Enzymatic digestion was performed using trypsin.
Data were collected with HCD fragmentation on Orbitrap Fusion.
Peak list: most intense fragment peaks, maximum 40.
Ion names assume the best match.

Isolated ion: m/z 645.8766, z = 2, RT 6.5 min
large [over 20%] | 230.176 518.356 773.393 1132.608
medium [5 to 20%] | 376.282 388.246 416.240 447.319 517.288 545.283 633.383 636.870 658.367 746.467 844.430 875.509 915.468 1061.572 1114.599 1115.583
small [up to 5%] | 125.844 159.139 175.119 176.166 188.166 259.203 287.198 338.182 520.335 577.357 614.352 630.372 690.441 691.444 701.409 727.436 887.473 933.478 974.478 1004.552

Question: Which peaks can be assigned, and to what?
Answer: 376.28 [y1 +K(tmt)], 447.32 [y2 +A], 518.36 [y3 +A], 633.38 [y4 +D], 746.47 [y5 +L], 875.51 [y6 +E], 1004.55 [y7 +E], 287.20 [b1 +(tmt)-G], 416.24 [b2 +E], 545.28 [b3 +E], 658.37 [b4 +L], 773.39 [b5 +D], 844.43 [b6 +A], 915.47 [b7 +A], 259.20 [a1], 388.25 [a2], 517.29 [a3], 630.37 [a4], 887.47 [a7], 636.87 [prec-H2O^2]

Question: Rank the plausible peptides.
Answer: (tmt)-GEELDAAK(tmt)
Conf.: secure

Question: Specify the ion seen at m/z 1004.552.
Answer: At m/z 1004.552: y7, corresponding to the last 7 residues (EELDAAK), charge 1+.